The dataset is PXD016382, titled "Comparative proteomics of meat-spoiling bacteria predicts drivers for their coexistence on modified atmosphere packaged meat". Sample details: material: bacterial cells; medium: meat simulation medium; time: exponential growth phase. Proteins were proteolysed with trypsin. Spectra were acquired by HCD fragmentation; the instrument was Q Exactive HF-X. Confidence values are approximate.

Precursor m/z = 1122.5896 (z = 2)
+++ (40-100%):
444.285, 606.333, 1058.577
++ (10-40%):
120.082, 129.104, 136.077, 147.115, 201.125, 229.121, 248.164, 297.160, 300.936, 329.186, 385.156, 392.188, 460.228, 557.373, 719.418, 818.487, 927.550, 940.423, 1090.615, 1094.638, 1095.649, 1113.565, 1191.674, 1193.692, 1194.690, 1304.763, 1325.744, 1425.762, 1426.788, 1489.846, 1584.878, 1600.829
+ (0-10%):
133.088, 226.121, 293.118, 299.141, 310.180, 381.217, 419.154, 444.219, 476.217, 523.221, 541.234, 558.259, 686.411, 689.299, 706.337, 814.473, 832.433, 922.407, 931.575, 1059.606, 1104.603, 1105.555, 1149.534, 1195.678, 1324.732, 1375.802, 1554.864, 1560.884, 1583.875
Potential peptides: {"EVYYEANAITYLQELPSIK": "99%"}
Modifications: none; Precursor mass error: +12.7 ppm; Protein match: Aldehyde-alcohol dehydrogenase (adhE, A0AB35G039); Position in protein: 483-501; Organism: Leuconostoc gelidum; Precursor neutral mass: 2243.165 Da
Interpreted peaks: 129.104 (y1-18); 136.077 (immonium Y); 147.115 (y1); 201.125 (a2); 229.121 (b2); 392.188 (b3); 444.285 (y4); 557.373 (y5); 686.411 (y6); 814.473 (y7); 922.407 (b8-18); 927.550 (y8); 940.423 (b8); 1090.615 (y9); 1113.565 (precursor-18(2+)); 1191.674 (y10); 1304.763 (y11); 1375.802 (y12); 1489.846 (y13); 1560.884 (y14)